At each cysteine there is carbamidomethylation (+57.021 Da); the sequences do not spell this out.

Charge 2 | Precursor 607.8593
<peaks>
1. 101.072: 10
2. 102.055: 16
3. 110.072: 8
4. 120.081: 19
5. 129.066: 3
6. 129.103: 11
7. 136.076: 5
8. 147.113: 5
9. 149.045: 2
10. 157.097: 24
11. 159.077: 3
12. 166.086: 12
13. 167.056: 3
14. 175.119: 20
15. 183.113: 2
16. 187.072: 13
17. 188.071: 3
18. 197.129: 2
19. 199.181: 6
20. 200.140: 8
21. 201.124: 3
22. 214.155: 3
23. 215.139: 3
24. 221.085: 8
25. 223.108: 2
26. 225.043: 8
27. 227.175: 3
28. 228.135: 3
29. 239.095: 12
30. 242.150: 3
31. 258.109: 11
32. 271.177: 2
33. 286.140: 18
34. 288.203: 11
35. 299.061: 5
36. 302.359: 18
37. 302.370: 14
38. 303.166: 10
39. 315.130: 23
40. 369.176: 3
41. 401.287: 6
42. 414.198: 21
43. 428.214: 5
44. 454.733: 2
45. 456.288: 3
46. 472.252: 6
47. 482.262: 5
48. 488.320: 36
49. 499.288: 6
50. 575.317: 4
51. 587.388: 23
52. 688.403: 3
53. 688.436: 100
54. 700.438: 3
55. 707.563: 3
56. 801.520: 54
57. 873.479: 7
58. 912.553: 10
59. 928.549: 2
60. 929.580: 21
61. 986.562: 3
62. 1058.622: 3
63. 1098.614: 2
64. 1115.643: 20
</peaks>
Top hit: VGEQITVSILR
Match confidence: tentative
Could also be: VGEQITVSIIR - tentative
The I/L forms fit the peaks equally well.
Assigned peaks (top candidate): 101.072 -> immonium Q, 102.055 -> immonium E, 129.103 -> a_2+, 157.097 -> b_2+, 159.077 -> int GE-CO, 175.119 -> y_1+, 183.113 -> int TV-H2O, 187.072 -> int GE, 197.129 -> int IT-H2O, 199.181 -> int IL-CO, 201.124 -> int TV, 214.155 -> int QI-CO, 215.139 -> int IT, 227.175 -> int IL, 242.150 -> int QI, 258.109 -> int EQ, 271.177 -> y_2-NH3+, 286.140 -> b_3+, 288.203 -> y_2+, 315.130 -> int GEQ, 401.287 -> y_3+, 414.198 -> b_4+, 428.214 -> int GEQI, 456.288 -> y_8-H2O++, 488.320 -> y_4+, 587.388 -> y_5+, 688.436 -> y_6+, 801.520 -> y_7+, 912.553 -> y_8-NH3+, 929.580 -> y_8+, 1058.622 -> y_9+, 1098.614 -> y_10-NH3+, 1115.643 -> y_10+

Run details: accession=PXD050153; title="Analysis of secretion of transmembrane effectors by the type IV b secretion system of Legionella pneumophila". The analysed material came from Legionella pneumophila. enzyme=trypsin. Spectra were recorded on Q Exactive using HCD fragmentation.